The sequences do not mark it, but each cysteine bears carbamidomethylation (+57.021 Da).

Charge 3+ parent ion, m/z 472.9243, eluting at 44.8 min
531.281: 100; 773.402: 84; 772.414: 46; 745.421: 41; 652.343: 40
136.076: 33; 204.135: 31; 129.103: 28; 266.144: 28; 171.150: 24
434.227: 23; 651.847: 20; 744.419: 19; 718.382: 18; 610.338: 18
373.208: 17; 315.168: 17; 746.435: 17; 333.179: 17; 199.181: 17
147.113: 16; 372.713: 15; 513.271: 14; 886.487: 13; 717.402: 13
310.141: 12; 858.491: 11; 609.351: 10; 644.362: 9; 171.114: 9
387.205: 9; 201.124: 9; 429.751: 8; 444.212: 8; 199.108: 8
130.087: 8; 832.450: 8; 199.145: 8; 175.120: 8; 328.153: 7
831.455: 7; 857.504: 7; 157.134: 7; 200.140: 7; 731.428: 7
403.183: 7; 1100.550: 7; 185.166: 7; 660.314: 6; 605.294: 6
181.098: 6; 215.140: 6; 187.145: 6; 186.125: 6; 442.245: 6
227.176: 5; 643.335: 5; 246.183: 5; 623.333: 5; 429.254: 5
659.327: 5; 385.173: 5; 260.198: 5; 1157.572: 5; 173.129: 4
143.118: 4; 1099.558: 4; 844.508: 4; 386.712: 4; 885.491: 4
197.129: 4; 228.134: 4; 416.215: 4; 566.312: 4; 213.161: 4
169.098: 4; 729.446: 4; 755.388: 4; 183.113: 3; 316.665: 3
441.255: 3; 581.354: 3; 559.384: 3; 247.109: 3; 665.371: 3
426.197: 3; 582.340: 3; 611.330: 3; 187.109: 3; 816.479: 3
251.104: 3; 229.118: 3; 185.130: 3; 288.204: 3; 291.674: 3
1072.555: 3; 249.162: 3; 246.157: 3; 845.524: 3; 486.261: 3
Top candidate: LGN(+0.98)RPAYLPTEGK
Confidence: fairly confident, 90%
Chemical formula: C63H101N17O20 | Share of listed intensity explained: 53%
Identified fragments:
- 147.113: y1 +K
- 204.135: y2 +G
- 333.179: y3 +E
- 434.227: y4 +T
- 531.281: y5 +P
- 266.144: y5²⁺
- 644.362: y6 +L
- 566.312: y10²⁺
- 652.343: y12²⁺ +GN(+0.98)
- 171.114: b2 +LG
- 442.245: b4 +N(+0.98)R
- 610.338: b6 +PA
- 773.402: b7 +Y
- 387.205: b7²⁺
- 886.487: b8 +L
- 129.103: y1-H2O
- 130.087: y1-NH3
- 186.125: y2-H2O
- 187.109: y2-NH3
- 315.168: y3-H2O
- 416.215: y4-H2O
- 513.271: y5-H2O
- 643.335: y12-H2O²⁺
- 755.388: b7-H2O
- 143.118: a2
- 582.340: a6
- 858.491: a8
- 169.098: internal PA
- 181.098: internal PT-H2O
- 199.108: internal PT
- 310.141: internal PTE-H2O
- 328.153: internal PTE
- 385.173: internal PTEG
- 136.076: imm(Y)

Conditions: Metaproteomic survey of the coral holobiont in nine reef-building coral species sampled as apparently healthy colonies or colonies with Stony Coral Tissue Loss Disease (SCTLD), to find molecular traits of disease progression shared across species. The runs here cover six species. The sample: organism: Diploria labyrinthiformis; material: coral nubbin (tissue with skeleton). Proteins were cut into peptides with trypsin. The spectra were recorded on Orbitrap Fusion Lumos.